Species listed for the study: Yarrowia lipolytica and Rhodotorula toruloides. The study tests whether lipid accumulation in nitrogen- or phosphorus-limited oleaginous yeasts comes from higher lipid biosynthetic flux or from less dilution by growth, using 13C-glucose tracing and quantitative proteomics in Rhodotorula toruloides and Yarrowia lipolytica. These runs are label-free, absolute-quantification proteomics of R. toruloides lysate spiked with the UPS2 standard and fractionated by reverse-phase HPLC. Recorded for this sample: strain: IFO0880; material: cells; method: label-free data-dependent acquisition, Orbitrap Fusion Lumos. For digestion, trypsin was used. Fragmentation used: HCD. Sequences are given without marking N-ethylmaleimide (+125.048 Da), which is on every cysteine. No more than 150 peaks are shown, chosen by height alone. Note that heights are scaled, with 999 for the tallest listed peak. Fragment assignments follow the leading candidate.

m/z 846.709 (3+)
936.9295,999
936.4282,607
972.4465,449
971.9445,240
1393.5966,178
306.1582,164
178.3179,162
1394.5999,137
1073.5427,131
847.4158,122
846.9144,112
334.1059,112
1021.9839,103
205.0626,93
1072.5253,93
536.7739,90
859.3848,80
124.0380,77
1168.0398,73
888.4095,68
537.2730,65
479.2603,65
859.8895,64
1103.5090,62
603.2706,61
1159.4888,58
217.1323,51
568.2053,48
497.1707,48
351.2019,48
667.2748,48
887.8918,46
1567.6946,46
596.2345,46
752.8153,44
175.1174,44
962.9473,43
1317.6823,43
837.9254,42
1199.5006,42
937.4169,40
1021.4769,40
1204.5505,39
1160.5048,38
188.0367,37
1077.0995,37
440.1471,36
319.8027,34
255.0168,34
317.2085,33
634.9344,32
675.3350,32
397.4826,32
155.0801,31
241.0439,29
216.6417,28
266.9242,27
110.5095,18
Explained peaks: 175.12 y1; 205.06 b2; 306.16 y2; 334.11 b3; 351.20 internal-PGPV; 440.15 internal-M[Oxidation]EY; 479.26 internal-PGPVQ; 497.17 b4; 596.23 b5; 667.27 b6; 752.82 y14-17^2; 859.38 y16^2; 859.89 y16^2+i; 887.89 y17^2; 936.43 y18^2; 936.93 y18^2+i; 962.95 y19-18^2; 971.94 y19^2; 972.45 y19^2+i; 1021.48 y20^2; 1159.49 y11; 1393.60 y13; 1394.60 y13+i
Peptide call: GM[Oxidation]EYVAPGPVQPHGYGSGYGPDMR [90%]
Molecular formula: C111H160N30O35S2
Calculated mass: 2537.1104 Da
Intensity explained: 65%
Bonds covered: 11 of 23
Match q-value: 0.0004
Measured neutral mass: 2537.105 Da
Stretches of unproven order: G1-M2, P9-Q11, P12-H13, G14-D22